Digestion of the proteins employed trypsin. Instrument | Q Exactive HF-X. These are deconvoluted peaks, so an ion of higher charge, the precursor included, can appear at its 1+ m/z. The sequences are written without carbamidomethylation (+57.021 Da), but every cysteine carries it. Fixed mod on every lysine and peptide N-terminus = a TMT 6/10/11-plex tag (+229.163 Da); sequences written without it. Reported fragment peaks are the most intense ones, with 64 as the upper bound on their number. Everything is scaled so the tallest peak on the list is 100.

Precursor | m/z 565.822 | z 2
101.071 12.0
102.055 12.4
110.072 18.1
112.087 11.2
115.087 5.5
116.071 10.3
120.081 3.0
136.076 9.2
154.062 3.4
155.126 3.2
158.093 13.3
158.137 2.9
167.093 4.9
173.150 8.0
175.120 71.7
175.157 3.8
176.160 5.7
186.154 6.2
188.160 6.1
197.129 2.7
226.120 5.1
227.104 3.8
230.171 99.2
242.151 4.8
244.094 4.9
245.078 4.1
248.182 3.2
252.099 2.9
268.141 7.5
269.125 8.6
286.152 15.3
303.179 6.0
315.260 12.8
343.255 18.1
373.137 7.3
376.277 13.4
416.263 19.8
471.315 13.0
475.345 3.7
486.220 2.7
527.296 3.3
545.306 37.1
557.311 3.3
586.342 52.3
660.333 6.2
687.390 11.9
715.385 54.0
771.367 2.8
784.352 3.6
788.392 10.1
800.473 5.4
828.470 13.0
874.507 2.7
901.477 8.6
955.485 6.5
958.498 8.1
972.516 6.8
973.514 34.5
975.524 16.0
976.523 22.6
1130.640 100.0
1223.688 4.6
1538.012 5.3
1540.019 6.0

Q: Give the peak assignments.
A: 175.120 y1 +R | 303.179 y2 +Q | 416.263 y3 +I | 545.306 y4 +E | 660.333 y5 +D | 788.392 y6 +Q | 343.255 b1 +L | 471.315 b2 +Q | 586.342 b3 +D | 715.385 b4 +E | 828.470 b5 +I | 158.093 y1-NH3 | 286.152 y2-NH3 | 527.296 y4-H2O | 771.367 y6-NH3 | 315.260 a1 | 687.390 a4 | 800.473 a5 | 557.311 precursor-NH3++ | 1130.640 precursor | 373.137 QDE internal | 486.220 QDEI internal | 101.071 Imm-Q | 102.055 Imm-E | 112.087 Imm-R-NH3 | 230.171 tag ion

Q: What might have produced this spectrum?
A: LQDEIQR, confident

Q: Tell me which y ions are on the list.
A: y1, y2, y3, y4, y5 and y6.